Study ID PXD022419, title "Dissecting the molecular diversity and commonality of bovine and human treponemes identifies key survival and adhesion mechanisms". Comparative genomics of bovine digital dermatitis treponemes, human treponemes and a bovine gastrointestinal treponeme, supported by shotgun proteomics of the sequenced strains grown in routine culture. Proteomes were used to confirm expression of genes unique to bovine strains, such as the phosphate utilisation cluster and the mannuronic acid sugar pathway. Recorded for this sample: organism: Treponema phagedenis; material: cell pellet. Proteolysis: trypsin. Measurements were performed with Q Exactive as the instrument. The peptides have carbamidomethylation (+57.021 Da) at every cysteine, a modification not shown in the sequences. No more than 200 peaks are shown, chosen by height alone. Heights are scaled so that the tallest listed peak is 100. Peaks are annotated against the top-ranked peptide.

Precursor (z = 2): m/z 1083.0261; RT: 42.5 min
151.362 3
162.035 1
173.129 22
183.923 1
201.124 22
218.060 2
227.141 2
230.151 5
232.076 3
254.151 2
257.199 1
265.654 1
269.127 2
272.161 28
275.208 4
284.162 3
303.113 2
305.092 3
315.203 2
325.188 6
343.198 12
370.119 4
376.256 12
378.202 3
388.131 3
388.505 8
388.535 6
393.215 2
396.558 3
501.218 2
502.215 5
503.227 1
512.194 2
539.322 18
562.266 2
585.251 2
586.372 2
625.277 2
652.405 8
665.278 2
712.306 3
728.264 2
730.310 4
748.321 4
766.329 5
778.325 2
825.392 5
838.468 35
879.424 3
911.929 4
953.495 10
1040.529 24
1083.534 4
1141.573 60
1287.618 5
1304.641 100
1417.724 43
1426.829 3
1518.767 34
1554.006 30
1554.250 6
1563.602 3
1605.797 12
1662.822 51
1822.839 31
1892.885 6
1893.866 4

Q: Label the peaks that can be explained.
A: 275.208 y2 +KK, 376.256 y3 +T, 539.322 y4 +Y, 652.405 y5 +L, 838.468 y7 +GE, 953.495 y8 +D, 1040.529 y9 +S, 1141.573 y10 +T, 1304.641 y11 +Y, 1417.724 y12 +L, 1518.767 y13 +T, 1605.797 y14 +S, 1662.822 y15 +G, 1822.839 y16 +C, 911.929 y16^2, 201.124 b2 +SI, 272.161 b3 +A, 343.198 b4 +A, 503.227 b5 +C, 257.199 y2-18, 1287.618 y11-17, 254.151 b3-18, 325.188 b4-18, 173.129 a2, 315.203 a4, 218.060 internal CG, 230.151 internal TK, 232.076 internal AC, 303.113 internal AAC, 305.092 internal CGS, 378.202 internal TLY, 393.215 internal YTK

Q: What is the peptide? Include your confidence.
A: SIAACGSTLYTSDGELYTKK
Estimated confidence: 0.99
Not ruled out: none close

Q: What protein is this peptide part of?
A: Uncharacterized protein (FUT82_16345, A0AAE6IWP5, Treponema phagedenis), residues 48 to 67.

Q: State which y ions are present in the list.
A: y2, y3, y4, y5, y7, y8, y9, y10, y11, y12, y13, y14, y15 and y16.

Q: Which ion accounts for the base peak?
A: The peak at m/z 1304.641 is the ion y11, which here means the last 11 residues (YTSDGELYTKK), charge 1+.